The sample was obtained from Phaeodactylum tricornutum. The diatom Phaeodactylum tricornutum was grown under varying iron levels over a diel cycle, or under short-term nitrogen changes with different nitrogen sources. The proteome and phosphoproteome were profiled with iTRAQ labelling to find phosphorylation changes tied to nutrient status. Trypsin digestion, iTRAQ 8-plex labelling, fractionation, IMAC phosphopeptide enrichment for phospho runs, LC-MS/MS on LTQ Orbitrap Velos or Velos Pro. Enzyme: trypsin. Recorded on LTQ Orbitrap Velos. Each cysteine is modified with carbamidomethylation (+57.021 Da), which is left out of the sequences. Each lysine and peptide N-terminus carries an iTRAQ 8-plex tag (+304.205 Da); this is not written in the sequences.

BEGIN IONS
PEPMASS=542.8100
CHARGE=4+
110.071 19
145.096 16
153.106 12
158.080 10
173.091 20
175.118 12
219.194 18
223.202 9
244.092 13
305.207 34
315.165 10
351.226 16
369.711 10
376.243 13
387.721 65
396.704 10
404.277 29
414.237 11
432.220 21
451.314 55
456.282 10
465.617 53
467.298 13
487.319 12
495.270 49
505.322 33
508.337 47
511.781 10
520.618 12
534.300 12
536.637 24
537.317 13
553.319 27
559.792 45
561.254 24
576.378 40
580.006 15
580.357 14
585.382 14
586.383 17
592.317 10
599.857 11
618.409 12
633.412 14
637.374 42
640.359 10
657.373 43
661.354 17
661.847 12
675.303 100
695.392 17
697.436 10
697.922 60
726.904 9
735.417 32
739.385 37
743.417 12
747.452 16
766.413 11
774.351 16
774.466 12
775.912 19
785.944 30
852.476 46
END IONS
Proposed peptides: {"VTITKNEVNEAADR": "99%"}
Modifications: only the fixed ones | Calculated mass: 2167.2058 Da | Explained intensity: 26% | Bond coverage: 10 of 13 | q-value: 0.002 | Protein match: ATP-dependent zinc metalloprotease FtsH (ftsH, A0A6B9XNC3) | Protein positions: 406-419 | Species: Phaeodactylum tricornutum | Neutral mass: 2167.211 Da | Order not shown by the fragments: T4-K5, A11-D13
Fragment matches:
y1: 175.12
y4: 432.22
y5: 561.25
y6: 675.30
y11²⁺: 775.91
b1: 404.28
b2: 505.32
b3: 618.41
b5²⁺: 576.38
b6²⁺: 633.41
b7²⁺: 697.92
b8²⁺: 747.45
b2-H2O: 487.32